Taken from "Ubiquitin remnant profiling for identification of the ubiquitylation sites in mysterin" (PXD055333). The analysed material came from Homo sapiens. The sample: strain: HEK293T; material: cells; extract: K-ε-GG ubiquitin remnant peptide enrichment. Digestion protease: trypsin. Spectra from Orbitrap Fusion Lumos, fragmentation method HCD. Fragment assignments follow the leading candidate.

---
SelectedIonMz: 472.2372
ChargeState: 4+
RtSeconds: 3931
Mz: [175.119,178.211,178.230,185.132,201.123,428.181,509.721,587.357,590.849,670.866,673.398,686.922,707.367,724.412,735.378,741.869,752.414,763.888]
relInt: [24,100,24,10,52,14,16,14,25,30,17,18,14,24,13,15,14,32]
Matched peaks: {"y1": 175.119, "y5": 587.357, "y9²⁺": 590.849, "y10²⁺": 670.866, "y6": 724.412, "y11²⁺": 735.378, "y12²⁺": 763.888}
ID: MDLGEC[Carbamidomethyl]TK[GG]IHDLALR (0.99)
Calculated monoisotopic mass: 1884.9186 Da | Matched intensity: 36% | Bonds covered: 7 of 14 | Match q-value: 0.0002 | Protein's organism: Homo sapiens | Measured neutral mass: 1884.920 Da | Order taken from the database: M1-L3, T7-I9, D11-L14